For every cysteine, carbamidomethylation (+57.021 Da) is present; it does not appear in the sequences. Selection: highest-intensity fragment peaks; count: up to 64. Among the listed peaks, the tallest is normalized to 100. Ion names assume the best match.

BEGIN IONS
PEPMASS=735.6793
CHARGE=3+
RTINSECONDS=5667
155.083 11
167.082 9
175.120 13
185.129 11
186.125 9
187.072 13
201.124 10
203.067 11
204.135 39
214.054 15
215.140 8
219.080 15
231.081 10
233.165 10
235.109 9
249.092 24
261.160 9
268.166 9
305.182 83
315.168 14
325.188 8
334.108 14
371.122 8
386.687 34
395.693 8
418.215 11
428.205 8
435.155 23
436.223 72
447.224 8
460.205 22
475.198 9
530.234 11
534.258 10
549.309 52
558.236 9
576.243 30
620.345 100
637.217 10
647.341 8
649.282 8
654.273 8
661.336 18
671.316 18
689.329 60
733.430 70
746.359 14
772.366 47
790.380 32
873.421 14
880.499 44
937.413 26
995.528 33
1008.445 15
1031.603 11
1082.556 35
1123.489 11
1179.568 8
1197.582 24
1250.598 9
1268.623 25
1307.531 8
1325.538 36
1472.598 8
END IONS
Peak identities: 204.14 is y2, 305.18 is y3, 436.22 is y4, 549.31 is y5, 620.35 is y6, 733.43 is y7, 880.50 is y8, 995.53 is y9, 1082.56 is y10, 1197.58 is y11, 1268.62 is y12, 315.17 is b3, 475.20 is b4, 576.24 is b5, 689.33 is b6, 790.38 is b7, 395.69 is b7 2+, 937.41 is b8, 1008.45 is b9, 1123.49 is b10, 1325.54 is b12, 1472.60 is b13, 186.13 is y2-H2O, 418.22 is y4-H2O, 1179.57 is y11-H2O, 558.24 is b5-H2O, 671.32 is b6-H2O, 772.37 is b7-H2O, 386.69 is b7-H2O 2+, 873.42 is b8-CH4SO, 460.21 is b8-H2O 2+, 1307.53 is b12-H2O, 654.27 is b12-H2O 2+, 661.34 is a6, 185.13 is internal-LA, 187.07 is internal-AD, 203.07 is internal-DS, 215.14 is internal-TI, 219.08 is internal-M[+15.9949]A, 231.08 is internal-TM[+15.9949]-H2O, 233.17 is internal-FL-CO, 249.09 is internal-TM[+15.9949], 261.16 is internal-FL, 334.11 is internal-M[+15.9949]AD, 435.16 is internal-TM[+15.9949]AD, 447.22 is internal-DFLA
Candidates:
#1 KADCTITM[+15.9949]ADSDFLALMTGK 99%
Mods: oxidation on M8
Monoisotopic mass: 2204.0163 Da
Error: -0.1 ppm
Share of listed intensity explained: 87%
Bond coverage: 16 of 19
Protein match: Sterol carrier protein 2 (SCP2, P22307)
Residues: 492-511
Organism: Homo sapiens
Order taken from the database: K1-D3, G19-K20

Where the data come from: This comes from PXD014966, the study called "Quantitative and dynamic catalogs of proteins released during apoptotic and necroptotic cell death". Taxon: Homo sapiens. Sample details: time: 3 h; method: label-free. The protease used was trypsin. The data were collected using HCD fragmentation.